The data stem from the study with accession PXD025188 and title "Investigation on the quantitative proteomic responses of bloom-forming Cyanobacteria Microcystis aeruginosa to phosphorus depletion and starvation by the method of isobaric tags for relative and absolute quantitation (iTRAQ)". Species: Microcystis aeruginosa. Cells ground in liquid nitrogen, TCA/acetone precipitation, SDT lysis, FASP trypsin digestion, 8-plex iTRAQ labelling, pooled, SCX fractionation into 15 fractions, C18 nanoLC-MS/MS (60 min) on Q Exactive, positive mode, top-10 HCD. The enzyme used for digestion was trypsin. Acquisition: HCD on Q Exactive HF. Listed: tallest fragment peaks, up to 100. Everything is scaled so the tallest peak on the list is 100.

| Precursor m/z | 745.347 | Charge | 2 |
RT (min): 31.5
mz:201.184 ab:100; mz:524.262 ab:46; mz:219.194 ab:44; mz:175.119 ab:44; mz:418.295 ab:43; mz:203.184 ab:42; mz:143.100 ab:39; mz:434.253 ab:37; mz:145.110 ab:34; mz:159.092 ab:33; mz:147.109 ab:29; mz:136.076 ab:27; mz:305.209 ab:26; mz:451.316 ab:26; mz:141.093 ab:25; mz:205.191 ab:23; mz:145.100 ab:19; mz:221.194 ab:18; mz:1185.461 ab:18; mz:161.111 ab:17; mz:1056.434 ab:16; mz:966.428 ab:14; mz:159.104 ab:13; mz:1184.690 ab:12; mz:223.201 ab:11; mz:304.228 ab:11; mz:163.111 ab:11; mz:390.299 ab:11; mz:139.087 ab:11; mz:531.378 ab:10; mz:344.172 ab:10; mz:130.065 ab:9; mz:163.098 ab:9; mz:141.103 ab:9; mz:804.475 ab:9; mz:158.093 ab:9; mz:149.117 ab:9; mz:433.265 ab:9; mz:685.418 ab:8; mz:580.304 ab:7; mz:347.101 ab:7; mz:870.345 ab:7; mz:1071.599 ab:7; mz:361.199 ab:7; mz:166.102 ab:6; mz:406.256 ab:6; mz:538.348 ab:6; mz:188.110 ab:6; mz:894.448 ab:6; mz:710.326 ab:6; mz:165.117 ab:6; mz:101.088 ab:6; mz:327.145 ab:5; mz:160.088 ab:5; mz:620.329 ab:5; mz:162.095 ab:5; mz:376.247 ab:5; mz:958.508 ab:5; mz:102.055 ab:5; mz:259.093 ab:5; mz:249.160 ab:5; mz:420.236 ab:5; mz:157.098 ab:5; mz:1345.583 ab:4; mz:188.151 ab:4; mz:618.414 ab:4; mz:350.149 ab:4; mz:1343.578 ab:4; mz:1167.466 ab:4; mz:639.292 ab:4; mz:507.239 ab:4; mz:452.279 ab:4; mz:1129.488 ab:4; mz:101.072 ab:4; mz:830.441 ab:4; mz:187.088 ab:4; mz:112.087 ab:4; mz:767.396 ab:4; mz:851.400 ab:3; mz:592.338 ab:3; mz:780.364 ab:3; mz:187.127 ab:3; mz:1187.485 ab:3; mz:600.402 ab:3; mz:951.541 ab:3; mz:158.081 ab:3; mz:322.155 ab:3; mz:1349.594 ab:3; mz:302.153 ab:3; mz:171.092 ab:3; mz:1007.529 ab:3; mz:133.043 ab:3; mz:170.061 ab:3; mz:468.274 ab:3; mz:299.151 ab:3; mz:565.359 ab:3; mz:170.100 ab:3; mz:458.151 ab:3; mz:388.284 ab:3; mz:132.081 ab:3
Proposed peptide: (+304.21)-EWC(+57.02)ADYWR, confident, 99%
Formula: C61[13C]7H92N17[15N]O18S; Share of listed intensity explained: 26%; Cleavages seen: 7 of 7; Taxon: Microcystis aeruginosa; Measured neutral mass: 1488.679 Da; Order not shown by the fragments: none
Peaks accounted for: 102.055: imm E | 112.087: imm R-NH3 | 133.043: imm C(cam) | 136.076: imm Y | 158.093: y1-NH3 | 159.092: imm W | 175.119: y1 | 344.172: y2-NH3 | 347.101: int. C(+57.02)AD | 361.199: y2 | 406.256: a1 | 434.253: b1 | 507.239: y3-NH3 | 524.262: y3 | 592.338: a2 | 620.329: b2 | 639.292: y4 | 710.326: y5 | 780.364: b3 | 851.400: b4 | 870.345: y6 | 966.428: b5 | 1056.434: y7 | 1129.488: b6